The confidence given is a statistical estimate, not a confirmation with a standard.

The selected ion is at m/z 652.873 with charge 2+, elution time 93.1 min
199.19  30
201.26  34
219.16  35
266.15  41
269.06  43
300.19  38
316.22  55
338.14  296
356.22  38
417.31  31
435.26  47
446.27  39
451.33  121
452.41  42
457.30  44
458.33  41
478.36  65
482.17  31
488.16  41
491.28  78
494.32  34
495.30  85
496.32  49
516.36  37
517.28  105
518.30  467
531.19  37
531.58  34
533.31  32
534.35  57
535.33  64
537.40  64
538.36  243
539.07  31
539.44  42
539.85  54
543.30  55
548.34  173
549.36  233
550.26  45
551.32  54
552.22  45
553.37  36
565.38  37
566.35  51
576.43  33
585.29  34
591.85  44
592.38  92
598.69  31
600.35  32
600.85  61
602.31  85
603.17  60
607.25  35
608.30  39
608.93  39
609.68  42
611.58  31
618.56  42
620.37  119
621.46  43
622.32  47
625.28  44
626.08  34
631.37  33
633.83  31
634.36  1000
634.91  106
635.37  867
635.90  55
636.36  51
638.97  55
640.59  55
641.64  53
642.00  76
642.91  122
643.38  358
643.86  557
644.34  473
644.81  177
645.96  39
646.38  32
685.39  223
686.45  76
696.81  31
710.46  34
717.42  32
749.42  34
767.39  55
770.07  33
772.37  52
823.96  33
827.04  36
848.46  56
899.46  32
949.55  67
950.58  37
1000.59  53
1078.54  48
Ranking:
#1 LIETYFSK[iTRAQ8plex] - 0.99
Chemical formula: C55[13C]7H97N12[15N]O17; Theoretical neutral mass: 1303.7331 Da; Explained intensity: 24%; Bond coverage: 6 of 7; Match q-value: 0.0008; Organism: Homo sapiens; Residues the ladder does not order: none
Ion assignments:
- y1+ +K[iTRAQ8plex], 451.33
- y2+ +S, 538.36
- y3+ +F, 685.39
- y4+ +Y, 848.46
- y5+ +T, 949.55
- y6+ +E, 1078.54
- b3+ +LIE, 356.22
- b4+ +T, 457.30
- b5+ +Y, 620.37
- b6+ +F, 767.39
- b3-H2O+, 338.14
- b5-H2O+, 602.31
- b6-H2O+, 749.42
- a2+, 199.19
- a5+, 592.38
- p-H2O++, 643.86
- y1+ iso1, 452.41
- b5+ iso1, 621.46
- y3+ iso1, 686.45
- y5+ iso1, 950.58

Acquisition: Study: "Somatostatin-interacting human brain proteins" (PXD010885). Species: Homo sapiens. Sample conditions: material: brain frontal lobe extract; clinical group: non-dementia postmortem; extract: streptavidin affinity capture eluate with biotinylated somatostatin peptide baits; mixed baits: SST28, SST14, SST14Δ7–10 control. Peptides were produced with trypsin as the protease. Peptides were fragmented with CID and the spectra were recorded on Orbitrap Fusion ETD. Fragment masses are of low resolution, good to about 0.5 m/z.